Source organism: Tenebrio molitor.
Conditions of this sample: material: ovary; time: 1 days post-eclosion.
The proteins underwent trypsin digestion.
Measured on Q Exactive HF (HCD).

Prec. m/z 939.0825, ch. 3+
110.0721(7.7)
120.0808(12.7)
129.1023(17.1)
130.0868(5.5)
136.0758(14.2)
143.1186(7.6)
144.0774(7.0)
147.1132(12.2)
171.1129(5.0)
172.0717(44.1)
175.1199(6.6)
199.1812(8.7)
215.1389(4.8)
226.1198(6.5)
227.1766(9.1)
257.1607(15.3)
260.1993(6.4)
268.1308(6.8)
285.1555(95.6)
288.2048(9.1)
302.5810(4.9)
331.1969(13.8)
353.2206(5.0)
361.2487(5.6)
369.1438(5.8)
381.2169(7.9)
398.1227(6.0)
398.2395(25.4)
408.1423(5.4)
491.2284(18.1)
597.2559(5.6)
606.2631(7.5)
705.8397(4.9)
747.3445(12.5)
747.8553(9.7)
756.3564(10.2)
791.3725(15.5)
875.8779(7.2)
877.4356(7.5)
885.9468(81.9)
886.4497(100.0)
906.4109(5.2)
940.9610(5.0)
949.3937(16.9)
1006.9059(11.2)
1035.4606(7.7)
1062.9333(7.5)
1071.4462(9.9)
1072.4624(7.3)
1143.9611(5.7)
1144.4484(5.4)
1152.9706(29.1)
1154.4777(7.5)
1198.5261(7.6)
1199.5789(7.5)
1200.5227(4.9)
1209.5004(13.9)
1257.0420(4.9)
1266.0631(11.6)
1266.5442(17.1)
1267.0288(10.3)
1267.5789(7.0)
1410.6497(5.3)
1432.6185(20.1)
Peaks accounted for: {"147.1132": "y1", "331.1969": "y3", "491.2284": "y4", "606.2631": "y5", "791.3725": "y7", "906.4109": "y8", "1035.4606": "y9", "1198.5261": "y10", "1432.6185": "y12", "875.8779": "y15++", "949.3937": "y16++", "1006.9059": "y17++", "1071.4462": "y18++", "1152.9706": "y19++", "1209.5004": "y20++", "1266.0631": "y21++", "172.0717": "b2", "285.1555": "b3", "398.2395": "b4", "129.1023": "y1-H2O", "130.0868": "y1-NH3", "1062.9333": "y18-NH3++", "1143.9611": "y19-H2O++", "1144.4484": "y19-NH3++", "1200.5227": "y20-H2O++", "1257.0420": "y21-H2O++", "268.1308": "b3-NH3", "381.2169": "b4-NH3", "1154.4777": "b20-NH3++", "144.0774": "a2", "257.1607": "a3", "143.1186": "internal-GI-CO", "171.1129": "internal-GI", "199.1812": "internal-IL-CO", "227.1766": "internal-IL", "408.1423": "internal-YED", "110.0721": "imm(H)", "120.0808": "imm(F)", "136.0758": "imm(Y)"}
Rank 1: NGILIYEDFGC(+57.02)TPHYEDGKDC(+57.02)PSK
Estimated confidence: 0.99
PTMs: carbamidomethylation on C11 and carbamidomethylation on C21 | Precursor error: -0.3 ppm | Explained intensity: 60%